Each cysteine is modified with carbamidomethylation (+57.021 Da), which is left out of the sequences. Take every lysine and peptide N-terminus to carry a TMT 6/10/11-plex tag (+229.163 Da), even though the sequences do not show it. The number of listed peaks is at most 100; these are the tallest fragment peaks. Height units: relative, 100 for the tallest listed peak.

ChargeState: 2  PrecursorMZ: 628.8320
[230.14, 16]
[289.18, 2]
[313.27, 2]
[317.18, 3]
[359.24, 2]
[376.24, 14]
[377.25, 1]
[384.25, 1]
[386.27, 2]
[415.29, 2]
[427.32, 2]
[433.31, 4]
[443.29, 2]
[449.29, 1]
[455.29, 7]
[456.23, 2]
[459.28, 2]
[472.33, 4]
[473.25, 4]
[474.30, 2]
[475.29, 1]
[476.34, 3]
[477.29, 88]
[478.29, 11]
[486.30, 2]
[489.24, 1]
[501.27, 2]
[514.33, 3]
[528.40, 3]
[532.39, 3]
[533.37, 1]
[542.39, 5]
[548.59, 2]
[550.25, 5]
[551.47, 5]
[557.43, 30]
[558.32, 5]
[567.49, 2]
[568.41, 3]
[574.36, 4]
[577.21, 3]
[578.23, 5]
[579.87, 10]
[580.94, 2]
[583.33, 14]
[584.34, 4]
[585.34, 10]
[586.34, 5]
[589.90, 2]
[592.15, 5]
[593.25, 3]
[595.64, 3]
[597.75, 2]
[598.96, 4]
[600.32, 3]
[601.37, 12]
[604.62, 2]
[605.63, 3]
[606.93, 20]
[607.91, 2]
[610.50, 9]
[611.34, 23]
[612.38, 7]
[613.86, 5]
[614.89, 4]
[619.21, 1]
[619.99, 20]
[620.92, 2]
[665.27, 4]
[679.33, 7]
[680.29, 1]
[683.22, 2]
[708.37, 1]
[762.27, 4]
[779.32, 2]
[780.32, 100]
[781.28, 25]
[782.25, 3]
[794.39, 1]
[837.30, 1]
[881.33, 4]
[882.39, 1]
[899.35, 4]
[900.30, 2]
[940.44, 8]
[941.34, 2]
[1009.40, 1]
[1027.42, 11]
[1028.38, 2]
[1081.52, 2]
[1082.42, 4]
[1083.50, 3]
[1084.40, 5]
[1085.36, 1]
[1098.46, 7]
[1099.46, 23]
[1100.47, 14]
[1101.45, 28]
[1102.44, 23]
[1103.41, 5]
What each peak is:
ion	m/z
y1 +K	376.24
y2 +T	477.29
y4 +SD	679.33
y6 +CT	940.44
b1 +S	317.18
b3 +CT	578.23
b4 +S	665.27
b6 +DT	881.33
y3-H2O	574.36
b5-H2O	762.27
a3	550.25
y5 or b5	780.32
prec-H2O²⁺	619.99
y1 iso1	377.25
y2 iso1	478.29
y4 iso1	680.29
b6 iso1	882.39
y6 iso1	941.34
Putative peptide: SCTSDTK
Match confidence: high, 99%
Modifications: only the fixed ones
Monoisotopic mass: 1255.6484 Da
Precursor error: +0.8 ppm
Matched intensity: 38%
Cleavages seen: 5 of 6
Residues whose order the peaks leave open: C2-T3

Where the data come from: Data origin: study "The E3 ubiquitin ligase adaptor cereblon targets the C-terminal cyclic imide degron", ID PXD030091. Species in the dataset: Homo sapiens and Bos taurus. Conditions of this sample: strain: HEK293T; material: cells. The peptides come from proteins digested with trypsin. Recorded with CID fragmentation (instrument: Orbitrap Fusion Lumos). Fragment m/z values are accurate only to about 0.5.